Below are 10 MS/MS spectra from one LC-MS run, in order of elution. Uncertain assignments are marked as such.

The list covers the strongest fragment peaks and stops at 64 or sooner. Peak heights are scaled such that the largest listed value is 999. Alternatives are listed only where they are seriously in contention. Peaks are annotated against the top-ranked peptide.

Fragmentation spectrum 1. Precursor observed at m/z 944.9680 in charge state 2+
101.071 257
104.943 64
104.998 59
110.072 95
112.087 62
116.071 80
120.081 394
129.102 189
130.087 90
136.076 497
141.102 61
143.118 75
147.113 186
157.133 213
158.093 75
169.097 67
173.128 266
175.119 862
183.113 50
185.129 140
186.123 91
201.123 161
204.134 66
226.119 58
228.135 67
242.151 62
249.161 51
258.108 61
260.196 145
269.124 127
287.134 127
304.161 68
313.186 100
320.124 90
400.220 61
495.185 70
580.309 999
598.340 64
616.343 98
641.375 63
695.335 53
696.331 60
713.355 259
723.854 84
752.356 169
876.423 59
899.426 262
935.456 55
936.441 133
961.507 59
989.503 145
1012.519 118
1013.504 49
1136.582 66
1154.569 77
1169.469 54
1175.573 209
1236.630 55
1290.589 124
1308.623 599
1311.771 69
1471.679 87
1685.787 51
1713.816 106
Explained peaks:
mz,ion
120.081,F immonium
129.102,y1-18
130.087,y1-17
136.076,Y immonium
147.113,y1
173.128,a2
183.113,b2-18
201.123,b2
260.196,y2
936.441,parent-17^2
989.503,y8-18
1136.582,y9-18
1154.569,y9
Best match: SIYGEK[Carbamidomethyl]FEDENFILK (prob. 0.20); SIYGE[Carbamidomethyl]KFEDENFILK (prob. 0.15)
Precursor neutral mass: 1887.921 Da

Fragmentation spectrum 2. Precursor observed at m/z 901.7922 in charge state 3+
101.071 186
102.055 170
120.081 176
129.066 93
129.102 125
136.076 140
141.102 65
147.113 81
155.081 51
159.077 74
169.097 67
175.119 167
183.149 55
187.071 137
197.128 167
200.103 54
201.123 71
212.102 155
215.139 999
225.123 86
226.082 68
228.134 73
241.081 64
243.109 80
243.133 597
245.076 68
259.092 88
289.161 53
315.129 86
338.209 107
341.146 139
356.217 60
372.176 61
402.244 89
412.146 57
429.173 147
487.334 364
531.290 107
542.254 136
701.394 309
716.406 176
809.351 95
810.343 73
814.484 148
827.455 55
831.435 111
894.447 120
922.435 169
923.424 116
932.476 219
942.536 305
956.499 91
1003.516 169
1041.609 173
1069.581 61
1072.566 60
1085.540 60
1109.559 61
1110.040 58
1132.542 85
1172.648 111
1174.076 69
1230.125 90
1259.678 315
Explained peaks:
mz,ion
102.055,a1
129.102,y1-18
147.113,y1
201.123,y2-17
215.139,a2
225.123,b2-18
243.133,b2
338.209,b3-18
356.217,b3
372.176,int LEE
487.334,y4
716.406,y6
831.435,y7
932.476,y8
1003.516,y9
1132.542,y10
1230.125,y21^2
Best match: EILEESLRLLDEEEATDNDLRAK with an M+2 precursor (prob. 0.90)
Formula: C113H189N31O45; Calculated monoisotopic mass: 2700.3454 Da; Explained intensity: 40%; Precursor neutral mass: 2702.355 Da (M+2 peak); Stretches of unproven order: E1-I2, E4-E13, N18-D19, L20-A22

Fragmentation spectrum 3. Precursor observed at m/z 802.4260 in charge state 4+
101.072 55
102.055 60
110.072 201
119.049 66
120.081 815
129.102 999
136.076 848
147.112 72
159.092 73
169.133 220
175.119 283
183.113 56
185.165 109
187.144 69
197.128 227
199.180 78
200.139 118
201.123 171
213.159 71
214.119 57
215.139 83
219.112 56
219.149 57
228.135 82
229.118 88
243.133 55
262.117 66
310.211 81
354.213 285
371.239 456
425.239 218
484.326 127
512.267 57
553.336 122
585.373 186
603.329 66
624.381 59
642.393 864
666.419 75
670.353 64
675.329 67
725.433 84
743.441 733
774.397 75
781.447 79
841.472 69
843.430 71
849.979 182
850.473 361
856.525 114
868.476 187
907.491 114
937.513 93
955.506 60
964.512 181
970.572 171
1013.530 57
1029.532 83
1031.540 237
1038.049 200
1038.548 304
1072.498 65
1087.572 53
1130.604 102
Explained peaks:
mz,ion
102.055,E immonium
120.081,F immonium
136.076,Y immonium
169.133,int PV-28
175.119,y1
185.165,int VL-28
187.144,int LT-28
197.128,int PV
200.139,int NL-28
201.123,a2
213.159,int VL
214.119,int VN
215.139,int LT
228.135,int NL
229.118,b2
243.133,int EL
262.117,int FN
310.211,int PVL
354.213,y3-17
371.239,y3
425.239,int PVLD
484.326,y4
553.336,b5
585.373,y5
624.381,y6-18
642.393,y6
666.419,b6
725.433,y7-18
743.441,y7
781.447,b7
841.472,y16-17^2
849.979,y16^2
850.473,b8-18
856.525,y8
868.476,b8
907.491,y17^2
955.506,y18-18^2
964.512,y18^2
970.572,y9
1013.530,b9-18
1029.532,y19-17^2
1031.540,b9
1038.049,y19^2
1038.548,y19^2+i
1087.572,y20^2
1130.604,b10
Best match: DLKPVLDSYVFNDGSSRELVNLTGTIPVR with an M+2 precursor (prob. 0.99)
Formula: C142H230N38O46; Calculated monoisotopic mass: 3203.6826 Da; Explained intensity: 80%; Precursor neutral mass: 3205.675 Da (M+2 peak); Stretches of unproven order: D1-L2, K3-V5, G14-V20, P27-V28

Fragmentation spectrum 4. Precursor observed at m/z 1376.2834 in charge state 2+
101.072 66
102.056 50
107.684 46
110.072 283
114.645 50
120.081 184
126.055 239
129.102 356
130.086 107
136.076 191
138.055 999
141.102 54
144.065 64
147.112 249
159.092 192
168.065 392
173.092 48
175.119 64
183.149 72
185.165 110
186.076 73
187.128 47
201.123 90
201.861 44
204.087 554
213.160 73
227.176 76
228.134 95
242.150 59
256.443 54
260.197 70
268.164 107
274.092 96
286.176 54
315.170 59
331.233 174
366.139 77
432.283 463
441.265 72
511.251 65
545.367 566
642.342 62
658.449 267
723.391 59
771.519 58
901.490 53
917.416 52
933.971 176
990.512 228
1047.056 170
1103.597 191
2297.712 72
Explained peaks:
mz,ion
101.072,Q immonium
102.056,E immonium
110.072,H immonium
120.081,F immonium
129.102,y1-18
130.086,y1-17
147.112,y1
173.092,int TA
185.165,a2
213.160,b2
227.176,int LL
228.134,int NL
242.150,int LQ
260.197,y2
268.164,int LTA-18
286.176,int LTA
331.233,y3
432.283,y4
441.265,b4
545.367,y5
642.342,b6
658.449,y6
723.391,b7-18
771.519,y7
933.971,b16^2
990.512,b17^2
1047.056,b18^2
1103.597,b19^2
Best match: IVLDNSVFSEHRNLQNLLILTAIK with an M+1 precursor (prob. 0.90)
Formula: C124H208N34O36; Calculated monoisotopic mass: 2749.5490 Da; Explained intensity: 55%; Precursor neutral mass: 2750.552 Da (M+1 peak); Stretches of unproven order: I1-V2, L3-D4, N5-S6, V7-N16

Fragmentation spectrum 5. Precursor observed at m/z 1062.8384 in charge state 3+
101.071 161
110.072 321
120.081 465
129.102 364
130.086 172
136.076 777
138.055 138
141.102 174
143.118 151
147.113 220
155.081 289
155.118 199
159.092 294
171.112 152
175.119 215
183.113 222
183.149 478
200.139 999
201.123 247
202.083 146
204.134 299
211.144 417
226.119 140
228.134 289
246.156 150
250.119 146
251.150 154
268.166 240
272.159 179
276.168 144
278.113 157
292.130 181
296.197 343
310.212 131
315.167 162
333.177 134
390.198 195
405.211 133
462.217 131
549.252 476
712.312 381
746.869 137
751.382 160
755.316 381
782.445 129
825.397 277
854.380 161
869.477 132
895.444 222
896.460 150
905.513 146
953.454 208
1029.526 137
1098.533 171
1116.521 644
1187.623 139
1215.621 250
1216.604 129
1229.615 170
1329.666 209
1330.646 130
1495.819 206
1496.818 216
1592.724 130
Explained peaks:
mz,ion
101.071,Q immonium
120.081,F immonium
129.102,y1-18
130.086,y1-17
136.076,Y immonium
143.118,a2
147.113,y1
171.112,b2
204.134,y2
315.167,y3-18
333.177,y3
405.211,int IYQ
462.217,y4
549.252,y5
712.312,y6
746.869,b13^2
782.445,b7
825.397,y7
869.477,b8
953.454,y8
1029.526,b9
1098.533,b10-18
1116.521,y9
1187.623,a11
1215.621,b11
1229.615,y10
1329.666,b12
1592.724,y13
Best match: GLVLRNESC[Carbamidomethyl]SVNYTTDFIYQLYSEEGK with an M+1 precursor (prob. 0.90); GLVLRNESC[Carbamidomethyl]SVN[Deamidated]YTTDFIYQLYSEEGK (prob. 0.10)
Formula: C140H213N35O48S; Calculated monoisotopic mass: 3184.5023 Da; Explained intensity: 45%; Precursor neutral mass: 3185.493 Da (M+1 peak); Stretches of unproven order: G1-L2, V3-E7, S10-V11, T15-F17

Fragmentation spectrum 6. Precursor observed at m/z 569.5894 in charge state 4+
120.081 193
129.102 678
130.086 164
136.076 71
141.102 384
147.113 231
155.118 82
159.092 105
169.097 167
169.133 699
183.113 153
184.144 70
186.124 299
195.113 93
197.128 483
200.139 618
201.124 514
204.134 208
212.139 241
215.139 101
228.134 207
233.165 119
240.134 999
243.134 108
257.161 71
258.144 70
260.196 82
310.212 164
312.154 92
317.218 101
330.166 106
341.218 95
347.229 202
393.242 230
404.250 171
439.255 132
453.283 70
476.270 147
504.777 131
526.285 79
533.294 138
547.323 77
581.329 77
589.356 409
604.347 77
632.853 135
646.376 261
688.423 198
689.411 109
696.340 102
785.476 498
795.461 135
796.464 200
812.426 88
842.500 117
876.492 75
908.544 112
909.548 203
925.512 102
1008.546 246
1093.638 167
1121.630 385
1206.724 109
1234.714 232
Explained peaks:
mz,ion
120.081,b2-18^2
129.102,y1-18
130.086,y1-17
147.113,y1
169.097,b3-17^2
240.134,b2-17
257.161,b2
260.196,y2
310.212,int PVL
312.154,int LES-18
330.166,int LES
347.229,y3
393.242,y7^2
439.255,int PVLE
453.283,b4
476.270,y4
526.285,int PVLES
589.356,y5
604.347,b10^2
632.853,b11^2
688.423,y6
785.476,y7
Best match: [Carbamidomethyl]-AKPVLEDLRQGLLPVLESLK (prob. 0.60); AK[Carbamidomethyl]PVLEDLRQGLLPVLESLK (prob. 0.10)
Precursor neutral mass: 2274.328 Da

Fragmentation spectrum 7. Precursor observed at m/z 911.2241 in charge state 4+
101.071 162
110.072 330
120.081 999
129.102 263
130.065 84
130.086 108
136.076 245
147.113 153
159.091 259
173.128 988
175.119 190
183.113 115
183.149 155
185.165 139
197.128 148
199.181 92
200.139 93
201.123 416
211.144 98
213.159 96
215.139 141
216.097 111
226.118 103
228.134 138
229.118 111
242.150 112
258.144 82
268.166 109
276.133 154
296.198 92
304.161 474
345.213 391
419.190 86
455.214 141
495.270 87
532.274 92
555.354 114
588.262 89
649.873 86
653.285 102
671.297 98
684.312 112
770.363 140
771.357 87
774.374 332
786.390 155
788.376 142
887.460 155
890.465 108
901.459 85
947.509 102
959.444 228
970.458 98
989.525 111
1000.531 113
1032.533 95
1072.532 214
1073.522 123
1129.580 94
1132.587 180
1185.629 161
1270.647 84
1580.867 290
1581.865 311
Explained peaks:
mz,ion
101.071,Q immonium
110.072,H immonium
120.081,F immonium
173.128,a2
175.119,y1
183.113,b2-18
185.165,int VL-28
197.128,int IT-18
200.139,int IN-28
201.123,b2
213.159,int VL
215.139,int IT
216.097,int TN
226.118,int PQ
228.134,int IN
229.118,int LD
242.150,int QL
258.144,int SAV
276.133,int FQ
304.161,y2
419.190,y3
532.274,y4
671.297,b7-18
770.363,b8-18
771.357,b8-17
774.374,y6
788.376,b8
887.460,y7
901.459,b9
1000.531,y8
1032.533,y17^2
1129.580,y9
1132.587,y19^2
1580.867,y13
1581.865,y13+i
Best match: SITNDSAVLSLFQSINTMHPQLLELLNQLDER with an M+2 precursor (prob. 0.85); SITNDSAVLSLFQ[Deamidated]SINTMHPQLLELLNQLDER with an M+1 precursor (prob. 0.05)
Formula: C158H259N43O53S; Calculated monoisotopic mass: 3638.8614 Da; Explained intensity: 64%; Precursor neutral mass: 3640.867 Da (M+2 peak); Stretches of unproven order: S1-I2, T3-V8, S10-Q13, S14-I15, N16-H19, P20-L23, N27-Q28

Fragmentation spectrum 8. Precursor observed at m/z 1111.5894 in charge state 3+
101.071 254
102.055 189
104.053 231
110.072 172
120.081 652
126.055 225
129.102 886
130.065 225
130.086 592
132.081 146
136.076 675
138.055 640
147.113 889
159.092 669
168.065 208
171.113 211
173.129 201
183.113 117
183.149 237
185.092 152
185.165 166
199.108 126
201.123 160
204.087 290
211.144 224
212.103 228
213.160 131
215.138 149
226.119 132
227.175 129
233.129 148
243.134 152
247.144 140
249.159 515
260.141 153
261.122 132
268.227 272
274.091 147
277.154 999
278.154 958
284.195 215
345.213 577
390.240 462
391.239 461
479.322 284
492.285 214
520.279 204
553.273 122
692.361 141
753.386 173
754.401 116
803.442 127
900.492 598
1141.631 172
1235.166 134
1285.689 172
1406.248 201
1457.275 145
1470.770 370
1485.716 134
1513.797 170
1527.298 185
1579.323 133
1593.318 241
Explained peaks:
mz,ion
102.055,E immonium
104.053,M immonium
120.081,F immonium
129.102,y1-18
130.086,y1-17
147.113,y1
171.113,b2
260.141,y2-18
261.122,y2-17
278.154,y2
284.195,b3
391.239,y3
520.279,y4
1141.631,b21^2
1406.248,b26^2
1470.770,b27^2
1527.298,b28^2
Best match: IGLFADIELSRNEALAALLRDGETLEELMK with an M+2 precursor (prob. 0.60)
Precursor neutral mass: 3331.746 Da (M+2 peak)

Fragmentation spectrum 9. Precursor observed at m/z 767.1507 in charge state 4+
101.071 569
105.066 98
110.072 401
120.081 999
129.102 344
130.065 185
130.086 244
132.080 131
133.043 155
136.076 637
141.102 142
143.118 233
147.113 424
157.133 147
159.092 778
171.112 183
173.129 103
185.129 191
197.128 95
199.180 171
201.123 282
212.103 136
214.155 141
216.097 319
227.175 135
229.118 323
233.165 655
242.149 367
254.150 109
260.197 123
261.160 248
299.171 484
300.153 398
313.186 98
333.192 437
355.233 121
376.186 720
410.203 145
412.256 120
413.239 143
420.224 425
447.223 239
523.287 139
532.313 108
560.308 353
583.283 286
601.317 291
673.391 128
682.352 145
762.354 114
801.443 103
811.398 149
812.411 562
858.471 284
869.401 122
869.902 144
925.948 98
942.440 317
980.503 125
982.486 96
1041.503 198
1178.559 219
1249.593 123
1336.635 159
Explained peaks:
mz,ion
101.071,Q immonium
110.072,H immonium
120.081,F immonium
129.102,y1-18
130.086,y1-17
136.076,Y immonium
143.118,int GL-28
147.113,y1
157.133,int LA-28
159.092,W immonium
171.112,int GL
173.129,int LS-28
185.129,int LA
199.180,int LL-28
201.123,int LS
214.155,int LQ-28
216.097,int SQ
227.175,int LL
229.118,int DL
233.165,a2
242.149,int LQ
261.160,b2
299.171,int LQG
300.153,int DLA
313.186,int ALQ
333.192,y2
355.233,int LQL
376.186,b3
412.256,int LQGL
413.239,int DLAL
420.224,y3
447.223,int FDLA
532.313,a5
560.308,b5
583.283,y4
673.391,b6
682.352,y5
801.443,b7
811.398,y6
858.471,b8
869.401,y14^2
869.902,y14^2+i
925.948,y15^2
942.440,y7
982.486,y16^2
1041.503,y8
1178.559,y9
1249.593,y10
1336.635,y11
Best match: LFDLALQGLQLLSQWSAHVMEVYSWK with an M+3 precursor (prob. 0.95)
Formula: C144H216N34O38S; Calculated monoisotopic mass: 3061.5735 Da; Explained intensity: 85%; Precursor neutral mass: 3064.574 Da (M+3 peak); Stretches of unproven order: L1-F2, L4-A5, L9-Q10, S13-W15

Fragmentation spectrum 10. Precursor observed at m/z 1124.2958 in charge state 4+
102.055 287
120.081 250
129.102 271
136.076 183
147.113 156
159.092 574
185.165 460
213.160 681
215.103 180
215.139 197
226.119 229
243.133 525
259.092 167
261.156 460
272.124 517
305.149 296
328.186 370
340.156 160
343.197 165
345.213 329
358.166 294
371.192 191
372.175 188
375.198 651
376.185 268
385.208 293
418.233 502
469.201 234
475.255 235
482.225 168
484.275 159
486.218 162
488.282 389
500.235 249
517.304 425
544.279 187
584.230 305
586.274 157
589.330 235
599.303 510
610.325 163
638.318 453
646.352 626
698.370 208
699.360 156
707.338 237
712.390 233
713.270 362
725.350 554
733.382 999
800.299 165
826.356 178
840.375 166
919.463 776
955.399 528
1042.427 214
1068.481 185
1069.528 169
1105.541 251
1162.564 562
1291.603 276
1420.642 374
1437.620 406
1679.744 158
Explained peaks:
mz,ion
102.055,E immonium
120.081,F immonium
129.102,y1-18
136.076,Y immonium
147.113,y1
159.092,W immonium
185.165,a2
213.160,b2
215.103,int DV
215.139,int TL
226.119,int PQ
243.133,int EL
259.092,int EE
261.156,y2
272.124,int VGD
328.186,int DVI
371.192,int VGDV
372.175,int ELE
375.198,y3
376.185,int LFD
385.208,int IVGD
469.201,int PQNE
475.255,b4
488.282,y4
584.230,int PQNED
589.330,y5
610.325,a5
638.318,b5
646.352,y6
707.338,b6-18
713.270,int PQNEDE
725.350,b6
733.382,y7
919.463,y8
1105.541,y9
1162.564,y10
1291.603,y11
1420.642,y12
1437.620,b12
1679.744,b14
Best match: VLFDYSPQNEDELELIVGDVIDVIEEVEEGWWSGTLNNK with an M+1 precursor (prob. 0.90)
Formula: C202H302N46O70; Calculated monoisotopic mass: 4492.1486 Da; Explained intensity: 71%; Precursor neutral mass: 4493.154 Da (M+1 peak); Stretches of unproven order: V1-L2, F3-D4, P7-E12, L13-E14, L15-V27

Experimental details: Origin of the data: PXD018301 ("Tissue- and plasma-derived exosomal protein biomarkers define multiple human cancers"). Species listed for the study: Homo sapiens and Mus musculus. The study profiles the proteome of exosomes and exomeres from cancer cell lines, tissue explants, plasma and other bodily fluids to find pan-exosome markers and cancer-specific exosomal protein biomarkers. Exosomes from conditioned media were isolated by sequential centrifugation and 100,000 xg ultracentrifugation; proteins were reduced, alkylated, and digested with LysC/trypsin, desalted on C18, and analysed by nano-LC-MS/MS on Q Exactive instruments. Recorded for this sample: strain: Pan02 (pancreatic cancer cell line); material: exosomes from cell culture supernatant; extract: sequential ultracentrifugation, tryptic digest. Proteins were subjected to digestion with trypsin. Fragmentation type: HCD.